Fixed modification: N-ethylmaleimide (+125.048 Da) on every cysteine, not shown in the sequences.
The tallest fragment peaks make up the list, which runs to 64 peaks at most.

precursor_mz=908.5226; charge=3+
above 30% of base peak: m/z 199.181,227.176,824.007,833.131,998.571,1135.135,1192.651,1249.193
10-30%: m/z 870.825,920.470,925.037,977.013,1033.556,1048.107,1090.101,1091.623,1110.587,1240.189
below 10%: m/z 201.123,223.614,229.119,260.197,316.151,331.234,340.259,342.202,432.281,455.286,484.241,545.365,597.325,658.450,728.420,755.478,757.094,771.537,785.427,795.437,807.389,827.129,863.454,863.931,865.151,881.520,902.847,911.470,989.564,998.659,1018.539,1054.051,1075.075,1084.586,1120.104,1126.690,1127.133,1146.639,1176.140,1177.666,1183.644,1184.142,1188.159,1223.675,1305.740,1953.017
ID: IILDSSVFSDHRNLQNLLILTAIK
Confidence in the match: 0.99
PTMs: none
Calculated monoisotopic mass: 2722.5382 Da
Cleavages seen: 19 of 23
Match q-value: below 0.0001
Protein: Clathrin heavy chain (Chc, P29742)
Residues: 1012-1035
Organism: Drosophila melanogaster
Measured neutral mass: 2722.546 Da
Ions assigned: a2 199.18, int LD-CO 201.12, b2 227.18, int LD 229.12, y2 260.20, int LDS 316.15, y3 331.23, b3 340.26, int ILD 342.20, y4 432.28, b4 455.29, y5 545.37, y6 658.45, b7 728.42, y13++ 755.48, y7 771.54, y21+++ 795.44, y14++ 824.01, y22+++ 833.13, b15++ 863.45, y23+++ 870.83, y15++ 881.52, prec-NH3+++ 902.85, b16-H2O++ 911.47, b16++ 920.47, y16++ 925.04, b17++ 977.01, y17-H2O++ 989.56, y17++ 998.57, y9 998.66, b18++ 1033.56, y18++ 1048.11, b19++ 1090.10, y19++ 1091.62, y20++ 1135.14, b20++ 1146.64, y21-H2O++ 1183.64, y21-NH3++ 1184.14, b21-H2O++ 1188.16, y21++ 1192.65, b22-H2O++ 1223.68, y22-H2O++ 1240.19, y22++ 1249.19, y23++ 1305.74, b17 1953.02

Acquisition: In terms of species, the sample is from Drosophila melanogaster. Proteins were subjected to digestion with trypsin. How were the spectra acquired? On Q Exactive Plus, using HCD.